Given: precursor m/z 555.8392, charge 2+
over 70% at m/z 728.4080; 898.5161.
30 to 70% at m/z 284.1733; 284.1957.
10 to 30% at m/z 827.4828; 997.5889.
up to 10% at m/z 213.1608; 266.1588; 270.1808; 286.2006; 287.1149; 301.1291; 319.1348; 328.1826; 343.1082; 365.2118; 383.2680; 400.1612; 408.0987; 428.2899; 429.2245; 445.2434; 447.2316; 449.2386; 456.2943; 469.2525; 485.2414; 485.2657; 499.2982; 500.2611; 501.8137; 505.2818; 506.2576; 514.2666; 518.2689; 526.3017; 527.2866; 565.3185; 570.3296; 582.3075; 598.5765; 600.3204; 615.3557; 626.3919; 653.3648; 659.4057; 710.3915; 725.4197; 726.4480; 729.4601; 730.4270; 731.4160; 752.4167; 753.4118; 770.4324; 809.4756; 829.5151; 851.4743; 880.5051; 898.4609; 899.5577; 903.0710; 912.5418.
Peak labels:
284.1733,y(2) +HK
447.2316,y(3) +Y
518.2689,y(4) +A
728.4080,y(6) +PL
827.4828,y(7) +V
898.5161,y(8) +A
997.5889,y(9) +V
499.2982,y(9)^2
213.1608,b(2) +IV
284.1957,b(3) +A
383.2680,b(4) +V
429.2245,y(3)-H2O
500.2611,y(4)-H2O
270.1808,int(VAV)
301.1291,int(YH)
445.2434,int(PLAY)
582.3075,int(PLAYH)
Top candidate: IVAVPLAYHK
Match confidence: confident, 99%
Mods: none
Elemental formula: C54H87N13O12
Backbone bonds with an ion: 7 of 9
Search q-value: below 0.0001
Organism: Brucella abortus
Neutral mass: 1109.664 Da

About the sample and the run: The sample analysed here came from Brucella abortus. Sample conditions: material: cell lysate; extract: Strep-tag affinity pull-down of MpcA (MagStrep XT beads). The digestion used trypsin. Run on timsTOF Pro.